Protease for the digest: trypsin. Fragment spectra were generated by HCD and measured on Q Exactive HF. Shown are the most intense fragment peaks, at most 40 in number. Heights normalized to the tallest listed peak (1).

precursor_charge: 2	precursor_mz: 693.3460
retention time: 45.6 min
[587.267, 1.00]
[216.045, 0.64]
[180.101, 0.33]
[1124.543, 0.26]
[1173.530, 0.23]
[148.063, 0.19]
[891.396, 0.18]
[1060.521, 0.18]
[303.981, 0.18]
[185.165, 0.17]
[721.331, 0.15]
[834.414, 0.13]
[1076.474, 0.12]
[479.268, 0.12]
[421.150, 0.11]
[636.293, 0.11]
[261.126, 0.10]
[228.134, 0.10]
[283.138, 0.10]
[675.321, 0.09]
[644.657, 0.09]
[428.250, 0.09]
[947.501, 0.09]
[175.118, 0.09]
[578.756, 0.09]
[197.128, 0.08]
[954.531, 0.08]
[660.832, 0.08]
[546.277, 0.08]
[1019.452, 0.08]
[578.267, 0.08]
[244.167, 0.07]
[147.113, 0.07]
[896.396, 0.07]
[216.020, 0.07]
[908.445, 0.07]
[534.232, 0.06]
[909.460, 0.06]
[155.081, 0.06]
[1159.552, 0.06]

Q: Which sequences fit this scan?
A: VLPGQSEEWNAR
How sure: high, 99%

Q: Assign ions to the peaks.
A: 175.118 is y1 | 546.277 is y4 | 675.321 is y5 | 891.396 is y7 | 1019.452 is y8 | 1076.474 is y9 | 1173.530 is y10 | 587.267 is y10^2 | 578.267 is y10-H2O^2 | 578.756 is y10-NH3^2 | 185.165 is a2 | 283.138 is PGQ internal

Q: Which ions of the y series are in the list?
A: y1, y4, y5, y7, y8, y9 and y10.